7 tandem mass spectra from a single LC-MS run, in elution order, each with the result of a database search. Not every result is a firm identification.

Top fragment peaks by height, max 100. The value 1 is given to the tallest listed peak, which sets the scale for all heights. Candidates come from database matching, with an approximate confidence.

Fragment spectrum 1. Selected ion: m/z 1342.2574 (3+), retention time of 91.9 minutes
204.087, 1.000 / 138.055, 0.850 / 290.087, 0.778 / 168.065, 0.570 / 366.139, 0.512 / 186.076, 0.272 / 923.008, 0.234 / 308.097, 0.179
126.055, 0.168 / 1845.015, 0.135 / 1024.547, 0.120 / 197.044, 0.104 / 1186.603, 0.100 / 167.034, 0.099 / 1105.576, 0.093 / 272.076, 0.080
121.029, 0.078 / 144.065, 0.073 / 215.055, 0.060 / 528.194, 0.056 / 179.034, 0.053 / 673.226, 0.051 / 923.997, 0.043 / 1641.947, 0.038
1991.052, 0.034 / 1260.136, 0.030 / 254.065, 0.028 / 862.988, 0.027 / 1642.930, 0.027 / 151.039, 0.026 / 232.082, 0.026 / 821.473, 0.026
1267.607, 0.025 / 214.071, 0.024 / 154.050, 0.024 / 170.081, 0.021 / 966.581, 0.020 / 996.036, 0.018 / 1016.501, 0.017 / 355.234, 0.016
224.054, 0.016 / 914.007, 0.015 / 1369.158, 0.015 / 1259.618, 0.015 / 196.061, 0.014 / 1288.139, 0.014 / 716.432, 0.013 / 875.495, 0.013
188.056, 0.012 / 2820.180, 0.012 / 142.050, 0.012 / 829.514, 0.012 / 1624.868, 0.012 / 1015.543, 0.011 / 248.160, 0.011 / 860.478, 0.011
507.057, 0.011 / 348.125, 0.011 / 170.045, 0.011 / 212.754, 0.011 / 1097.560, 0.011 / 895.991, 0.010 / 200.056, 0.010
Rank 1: LLQVVYLHSNN[+2382.8202]ITK
Match confidence: 90%
Other candidates: none
PTMs: an N-glycan of composition HexNAc4Hex5Fuc1NeuGc2 on N11
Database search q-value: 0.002
Protein match: Biglycan (Bgn, P28653)
Order not shown by the fragments: L1-Q3, V4-Y6, S9-I12, T13-K14
Explained peaks:
| m/z | ion |
|---|---|
| 138.06 | ox HexNAc fragment |
| 144.07 | ox HexNAc fragment |
| 168.07 | ox HexNAc-2H2O |
| 186.08 | ox HexNAc-H2O |
| 204.09 | ox HexNAc |
| 248.16 | y2 |
| 290.09 | ox NeuGc-H2O |
| 308.10 | ox NeuGc |
| 355.23 | b3 |
| 366.14 | ox HexHexNAc |
| 528.19 | ox Hex2HexNAc |
| 716.43 | b6 |
| 821.47 | Y0²⁺ |
| 829.51 | b7 |
| 923.01 | Y1²⁺ |
| 966.58 | b8 |
| 996.04 | Y1+Fuc²⁺ |
| 1024.55 | Y2²⁺ |
| 1097.56 | Y2+Fuc²⁺ |
| 1105.58 | Y3²⁺ |
| 1186.60 | Y4²⁺ |
| 1267.61 | Y5²⁺ |
| 1641.95 | Y0 |
| 1845.02 | Y1 |
| 1991.05 | Y1+Fuc |

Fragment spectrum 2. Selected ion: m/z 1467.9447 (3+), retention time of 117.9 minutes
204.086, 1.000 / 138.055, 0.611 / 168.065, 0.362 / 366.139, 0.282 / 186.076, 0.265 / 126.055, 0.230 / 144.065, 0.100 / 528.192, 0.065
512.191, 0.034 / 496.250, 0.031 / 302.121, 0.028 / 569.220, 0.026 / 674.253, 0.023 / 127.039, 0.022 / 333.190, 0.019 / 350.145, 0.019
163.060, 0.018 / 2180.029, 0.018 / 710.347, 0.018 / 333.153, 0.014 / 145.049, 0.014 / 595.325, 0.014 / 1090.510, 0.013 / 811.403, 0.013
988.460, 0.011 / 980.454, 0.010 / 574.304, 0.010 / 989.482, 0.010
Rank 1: unassigned

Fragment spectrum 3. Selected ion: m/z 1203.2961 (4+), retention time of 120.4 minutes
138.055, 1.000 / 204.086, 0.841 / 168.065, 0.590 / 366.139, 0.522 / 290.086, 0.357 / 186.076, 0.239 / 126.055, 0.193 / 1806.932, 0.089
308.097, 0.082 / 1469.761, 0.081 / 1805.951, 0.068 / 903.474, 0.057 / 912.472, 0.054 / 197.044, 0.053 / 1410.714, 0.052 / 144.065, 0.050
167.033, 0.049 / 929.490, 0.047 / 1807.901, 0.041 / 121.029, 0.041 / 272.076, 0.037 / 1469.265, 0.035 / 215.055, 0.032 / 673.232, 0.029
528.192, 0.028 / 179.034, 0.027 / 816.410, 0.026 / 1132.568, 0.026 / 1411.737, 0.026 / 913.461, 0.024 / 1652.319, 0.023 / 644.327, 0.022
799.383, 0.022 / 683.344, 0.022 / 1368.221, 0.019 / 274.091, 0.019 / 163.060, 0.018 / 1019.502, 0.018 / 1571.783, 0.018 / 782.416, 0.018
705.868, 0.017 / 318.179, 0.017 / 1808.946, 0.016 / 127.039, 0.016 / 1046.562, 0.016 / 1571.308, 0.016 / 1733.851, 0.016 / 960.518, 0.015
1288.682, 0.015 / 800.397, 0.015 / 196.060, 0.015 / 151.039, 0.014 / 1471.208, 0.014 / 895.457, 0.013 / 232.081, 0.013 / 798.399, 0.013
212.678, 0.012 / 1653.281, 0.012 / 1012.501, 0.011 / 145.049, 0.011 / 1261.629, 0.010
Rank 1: unidentified

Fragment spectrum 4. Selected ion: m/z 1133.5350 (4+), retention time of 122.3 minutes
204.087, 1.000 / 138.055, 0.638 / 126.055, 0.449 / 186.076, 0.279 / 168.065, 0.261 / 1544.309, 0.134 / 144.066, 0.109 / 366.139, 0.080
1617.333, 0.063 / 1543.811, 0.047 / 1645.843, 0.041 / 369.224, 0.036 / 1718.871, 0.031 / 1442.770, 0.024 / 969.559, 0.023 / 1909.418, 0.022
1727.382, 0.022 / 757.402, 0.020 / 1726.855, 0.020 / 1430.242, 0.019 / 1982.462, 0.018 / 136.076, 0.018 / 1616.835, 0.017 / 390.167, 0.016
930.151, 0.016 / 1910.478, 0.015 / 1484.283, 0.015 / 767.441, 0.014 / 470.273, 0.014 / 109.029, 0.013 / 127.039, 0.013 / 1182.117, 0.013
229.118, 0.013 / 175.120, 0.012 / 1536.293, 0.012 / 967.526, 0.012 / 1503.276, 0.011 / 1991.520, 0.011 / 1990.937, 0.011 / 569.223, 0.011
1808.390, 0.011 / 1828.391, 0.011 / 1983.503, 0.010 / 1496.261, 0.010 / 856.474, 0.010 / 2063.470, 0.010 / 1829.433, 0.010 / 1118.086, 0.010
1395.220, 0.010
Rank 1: LDAPTNLQFVN[+1647.6132]ETDRTVLVTWTPPR
Match confidence: 90%
Other candidates: none
PTMs: an N-glycan of composition HexNAc5Hex3Fuc1 on N11
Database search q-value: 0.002
Protein match: Fibronectin (Fn1, P11276)
Order not shown by the fragments: L1-D2, A3-V17, T20-W21
Explained peaks:
| m/z | ion |
|---|---|
| 138.06 | ox HexNAc fragment |
| 144.07 | ox HexNAc fragment |
| 168.07 | ox HexNAc-2H2O |
| 175.12 | y1 |
| 186.08 | ox HexNAc-H2O |
| 204.09 | ox HexNAc |
| 229.12 | b2 |
| 366.14 | ox HexHexNAc |
| 369.22 | y3 |
| 470.27 | y4 |
| 757.40 | y6 |
| 856.47 | y7 |
| 969.56 | y8 |
| 1543.81 | Y1²⁺ |
| 1544.31 | Y1²⁺ 13C |
| 1616.84 | Y1+Fuc²⁺ |
| 1617.33 | Y1+Fuc²⁺ 13C |

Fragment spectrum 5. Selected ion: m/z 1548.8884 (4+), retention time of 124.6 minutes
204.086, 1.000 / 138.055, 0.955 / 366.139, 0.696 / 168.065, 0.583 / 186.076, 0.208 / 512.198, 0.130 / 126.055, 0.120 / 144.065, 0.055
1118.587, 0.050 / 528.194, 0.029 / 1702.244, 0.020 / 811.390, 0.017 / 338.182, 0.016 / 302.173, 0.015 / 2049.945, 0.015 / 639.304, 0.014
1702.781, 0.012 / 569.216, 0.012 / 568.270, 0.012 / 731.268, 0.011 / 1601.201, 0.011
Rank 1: no peptide assigned

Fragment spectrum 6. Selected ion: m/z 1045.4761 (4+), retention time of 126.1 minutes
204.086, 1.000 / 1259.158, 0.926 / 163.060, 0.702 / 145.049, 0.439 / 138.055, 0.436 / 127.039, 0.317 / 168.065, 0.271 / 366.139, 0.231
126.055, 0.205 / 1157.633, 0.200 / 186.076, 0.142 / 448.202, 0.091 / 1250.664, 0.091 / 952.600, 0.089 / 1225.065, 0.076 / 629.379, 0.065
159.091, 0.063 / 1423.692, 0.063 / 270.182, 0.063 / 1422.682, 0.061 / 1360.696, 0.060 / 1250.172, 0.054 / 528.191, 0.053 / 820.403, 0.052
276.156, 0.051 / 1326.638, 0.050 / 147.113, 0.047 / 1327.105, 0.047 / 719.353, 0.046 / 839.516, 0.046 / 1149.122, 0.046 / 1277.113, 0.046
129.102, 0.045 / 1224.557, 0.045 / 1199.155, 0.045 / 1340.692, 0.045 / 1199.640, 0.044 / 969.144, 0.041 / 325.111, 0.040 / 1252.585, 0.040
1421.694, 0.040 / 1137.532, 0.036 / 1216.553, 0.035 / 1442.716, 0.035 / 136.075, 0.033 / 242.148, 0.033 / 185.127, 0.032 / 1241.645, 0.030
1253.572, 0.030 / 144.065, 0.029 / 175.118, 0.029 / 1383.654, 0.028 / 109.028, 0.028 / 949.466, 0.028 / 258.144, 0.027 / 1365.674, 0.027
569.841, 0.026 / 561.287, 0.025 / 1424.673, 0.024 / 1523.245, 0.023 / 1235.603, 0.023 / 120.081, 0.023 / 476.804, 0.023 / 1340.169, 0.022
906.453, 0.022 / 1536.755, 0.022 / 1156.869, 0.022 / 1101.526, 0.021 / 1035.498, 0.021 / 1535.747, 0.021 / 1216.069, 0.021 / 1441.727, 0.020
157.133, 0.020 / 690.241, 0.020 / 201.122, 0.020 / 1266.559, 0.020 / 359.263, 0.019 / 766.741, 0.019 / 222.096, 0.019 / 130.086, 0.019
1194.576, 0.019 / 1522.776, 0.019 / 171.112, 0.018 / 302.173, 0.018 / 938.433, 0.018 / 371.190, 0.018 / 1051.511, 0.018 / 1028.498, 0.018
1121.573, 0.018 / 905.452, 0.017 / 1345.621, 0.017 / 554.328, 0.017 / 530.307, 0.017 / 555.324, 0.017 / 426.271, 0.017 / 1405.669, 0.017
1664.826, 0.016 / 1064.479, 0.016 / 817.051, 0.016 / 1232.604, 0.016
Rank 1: RPYIVPILWLN[+1864.6342]ETGTIGDEK
Match confidence: 90%
Other candidates: none
PTMs: an N-glycan of composition HexNAc2Hex9 on N11
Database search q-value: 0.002
Protein match: Platelet glycoprotein 4 (Cd36, Q08857)
Order not shown by the fragments: R1-I4, P6-I7, L10-E12, G14-T15, G17-D18
Explained peaks:
| m/z | ion |
|---|---|
| 129.10 | y1-H2O |
| 130.09 | y1-NH3 |
| 136.08 | imm. Y |
| 138.06 | ox HexNAc fragment |
| 144.07 | ox HexNAc fragment |
| 147.11 | y1 |
| 159.09 | imm. W |
| 168.07 | ox HexNAc-2H2O |
| 171.11 | internal IG |
| 186.08 | ox HexNAc-H2O |
| 204.09 | ox HexNAc |
| 258.14 | y2-H2O |
| 276.16 | y2 |
| 366.14 | ox HexHexNAc |
| 448.20 | y4 |
| 476.80 | b8²⁺ |
| 528.19 | ox Hex2HexNAc |
| 530.31 | b4 |
| 561.29 | y5 |
| 569.84 | b9²⁺ |
| 629.38 | b5 |
| 719.35 | y7 |
| 820.40 | y8 |
| 839.52 | b7 |
| 952.60 | b8 |
| 1157.63 | Y0²⁺ |
| 1259.16 | Y1²⁺ |
| 1345.62 | y12-NH3 |
| 1360.70 | Y2²⁺ |
| 1441.73 | Y3²⁺ |
| 1522.78 | Y4²⁺ |

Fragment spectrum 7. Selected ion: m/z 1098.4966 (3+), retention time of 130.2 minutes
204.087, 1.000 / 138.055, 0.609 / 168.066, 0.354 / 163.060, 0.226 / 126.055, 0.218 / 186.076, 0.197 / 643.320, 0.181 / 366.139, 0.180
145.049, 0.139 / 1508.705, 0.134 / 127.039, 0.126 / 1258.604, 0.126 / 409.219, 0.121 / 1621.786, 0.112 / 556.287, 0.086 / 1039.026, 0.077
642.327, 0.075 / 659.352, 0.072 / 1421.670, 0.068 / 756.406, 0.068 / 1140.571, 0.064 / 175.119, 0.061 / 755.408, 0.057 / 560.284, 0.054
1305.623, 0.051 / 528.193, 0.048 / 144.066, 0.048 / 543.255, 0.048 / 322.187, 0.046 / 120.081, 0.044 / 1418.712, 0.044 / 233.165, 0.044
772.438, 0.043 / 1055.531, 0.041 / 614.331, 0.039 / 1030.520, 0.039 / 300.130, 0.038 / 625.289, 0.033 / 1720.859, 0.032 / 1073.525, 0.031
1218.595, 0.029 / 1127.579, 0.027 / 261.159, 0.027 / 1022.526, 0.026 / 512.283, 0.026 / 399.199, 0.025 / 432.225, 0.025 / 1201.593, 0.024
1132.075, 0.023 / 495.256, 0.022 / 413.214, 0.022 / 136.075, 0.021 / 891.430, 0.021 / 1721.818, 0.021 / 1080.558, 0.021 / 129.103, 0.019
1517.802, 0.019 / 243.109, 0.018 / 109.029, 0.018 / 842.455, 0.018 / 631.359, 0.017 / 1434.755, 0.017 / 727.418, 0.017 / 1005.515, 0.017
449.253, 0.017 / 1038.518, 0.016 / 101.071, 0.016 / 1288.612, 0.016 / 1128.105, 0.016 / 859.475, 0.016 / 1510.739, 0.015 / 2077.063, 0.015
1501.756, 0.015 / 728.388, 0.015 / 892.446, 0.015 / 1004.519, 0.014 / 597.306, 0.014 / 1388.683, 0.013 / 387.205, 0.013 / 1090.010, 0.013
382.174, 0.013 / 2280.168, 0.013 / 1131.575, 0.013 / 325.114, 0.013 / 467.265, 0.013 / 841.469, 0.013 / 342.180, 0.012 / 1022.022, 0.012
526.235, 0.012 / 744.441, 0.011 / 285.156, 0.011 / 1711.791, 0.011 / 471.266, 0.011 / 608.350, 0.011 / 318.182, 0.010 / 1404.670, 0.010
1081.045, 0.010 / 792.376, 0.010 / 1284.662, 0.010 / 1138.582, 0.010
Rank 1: FLGNQVLSYGQN[+1216.4229]LSFSFR
Match confidence: 90%
Other candidates: none
PTMs: an N-glycan of composition HexNAc2Hex5 on N12
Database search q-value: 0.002
Protein match: Laminin subunit gamma-1 (Lamc1, P02468)
Order not shown by the fragments: F1-L2, G10-N12
Explained peaks:
| m/z | ion |
|---|---|
| 101.07 | imm. Q |
| 120.08 | imm. F |
| 136.08 | imm. Y |
| 138.06 | ox HexNAc fragment |
| 144.07 | ox HexNAc fragment |
| 168.07 | ox HexNAc-2H2O |
| 175.12 | y1 |
| 186.08 | ox HexNAc-H2O |
| 204.09 | ox HexNAc |
| 233.17 | a2 |
| 243.11 | internal NQ |
| 261.16 | b2 |
| 285.16 | internal LGN |
| 300.13 | internal GNQ |
| 318.18 | b3 |
| 322.19 | y2 |
| 342.18 | internal NQV |
| 366.14 | ox HexHexNAc |
| 382.17 | internal FSF |
| 399.20 | internal GNQV |
| 409.22 | y3 |
| 413.21 | internal LGNQ |
| 432.23 | b4 |
| 528.19 | ox Hex2HexNAc |
| 543.26 | b5-NH3 |
| 556.29 | y4 |
| 560.28 | b5 |
| 631.36 | a6 |
| 642.33 | b6-NH3 |
| 643.32 | y5 |
| 659.35 | b6 |
| 744.44 | a7 |
| 755.41 | b7-NH3 |
| 756.41 | y6 |
| 772.44 | b7 |
| 841.47 | b8-H2O |
| 859.48 | b8 |
| 1004.52 | b9-H2O |
| 1005.52 | b9-NH3 |
| 1022.53 | b9 |
| 1039.03 | Y0²⁺ |
| 1055.53 | y9 |
| 1140.57 | Y1²⁺ |
| 1218.60 | y10 |
| 1288.61 | y11-NH3 |
| 1305.62 | y11 |
| 1418.71 | y12 |
| 1434.76 | b13 |
| 2077.06 | Y0 |

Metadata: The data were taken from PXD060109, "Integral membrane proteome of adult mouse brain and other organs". Derived from Mus musculus. Experimental condition: genotype: wild type; material: bladder; extract: integral membrane fraction (carbonate-extracted); time: adult. enzyme=trypsin.